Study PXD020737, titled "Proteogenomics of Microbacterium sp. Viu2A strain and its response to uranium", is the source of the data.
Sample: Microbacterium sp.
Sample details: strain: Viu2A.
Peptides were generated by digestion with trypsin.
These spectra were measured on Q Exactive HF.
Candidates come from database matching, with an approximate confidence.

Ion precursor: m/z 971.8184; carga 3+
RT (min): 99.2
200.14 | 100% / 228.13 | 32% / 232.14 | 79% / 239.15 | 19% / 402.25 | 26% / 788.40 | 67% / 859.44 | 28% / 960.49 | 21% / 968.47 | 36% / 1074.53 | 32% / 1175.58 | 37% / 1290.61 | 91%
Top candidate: NIANQEANLIEQTALDTNTANSNAGIGR (0.90)
Modified residues: none
Molecular formula: C118H197N39O47
Share of listed intensity explained: 97%
Stretches of unproven order: N1-I2, A3-L9, I10-L15, N21-A24, G25-I26, G27-R28
Labelled peaks:
a2 200.14
b2 228.13
y2 232.14
y4 402.25
y8 788.40
y9 859.44
y10 960.49
b9 968.47
y11 1074.53
y12 1175.58
y13 1290.61